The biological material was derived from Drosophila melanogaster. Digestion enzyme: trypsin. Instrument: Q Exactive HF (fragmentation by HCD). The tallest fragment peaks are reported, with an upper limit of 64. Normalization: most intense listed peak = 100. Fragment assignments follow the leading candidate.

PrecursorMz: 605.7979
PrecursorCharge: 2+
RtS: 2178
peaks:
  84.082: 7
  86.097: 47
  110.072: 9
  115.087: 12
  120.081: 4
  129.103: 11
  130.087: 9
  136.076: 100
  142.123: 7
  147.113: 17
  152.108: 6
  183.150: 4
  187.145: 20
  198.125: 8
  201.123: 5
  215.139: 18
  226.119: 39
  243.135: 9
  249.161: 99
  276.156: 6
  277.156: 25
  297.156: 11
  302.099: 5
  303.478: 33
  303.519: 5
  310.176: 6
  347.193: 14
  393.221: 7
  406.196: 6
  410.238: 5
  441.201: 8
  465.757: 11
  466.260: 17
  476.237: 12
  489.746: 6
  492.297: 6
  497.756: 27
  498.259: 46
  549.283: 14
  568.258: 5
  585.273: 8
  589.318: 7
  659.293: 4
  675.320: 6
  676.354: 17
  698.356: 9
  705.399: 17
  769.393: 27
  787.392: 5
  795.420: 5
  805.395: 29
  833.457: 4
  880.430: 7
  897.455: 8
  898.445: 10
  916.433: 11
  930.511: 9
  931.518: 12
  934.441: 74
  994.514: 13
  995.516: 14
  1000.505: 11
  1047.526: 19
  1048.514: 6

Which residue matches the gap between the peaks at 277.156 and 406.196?
The residue matching the gap of 129.040 is glutamate (E), residue mass 129.043.

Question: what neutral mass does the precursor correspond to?
The calculation (m/z − 1.00728) × 2 returns 1209.581 Da.

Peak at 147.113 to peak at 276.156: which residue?
With a residue mass of 129.043, glutamate (E) matches the gap of 129.043.

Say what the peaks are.
84.08 [Imm-K-17], 86.10 [Imm-L/I], 129.10 [y1-18], 130.09 [y1-17], 136.08 [Imm-Y], 147.11 [y1], 201.12 [int(SI)], 215.14 [int(LE-28)], 243.14 [int(LE)], 249.16 [a2], 276.16 [y2], 277.16 [b2], 347.19 [y3], 406.20 [b3], 476.24 [y4], 589.32 [y5], 676.35 [y6], 787.39 [y7-18], 805.40 [y7], 916.43 [y8-18], 934.44 [y8], 1047.53 [y9]

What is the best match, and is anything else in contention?
#1 YLEESIEAEK, almost certain, 99%

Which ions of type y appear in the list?
y1, y2, y3, y4, y5, y6, y7, y8 and y9.

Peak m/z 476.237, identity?
m/z 476.237 corresponds to y4, i.e. the last 4 residues (EAEK), charge 1+.

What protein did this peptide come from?
Protein arginine N-methyltransferase 7 (Art7, Q9W1V1), residues 402 to 411.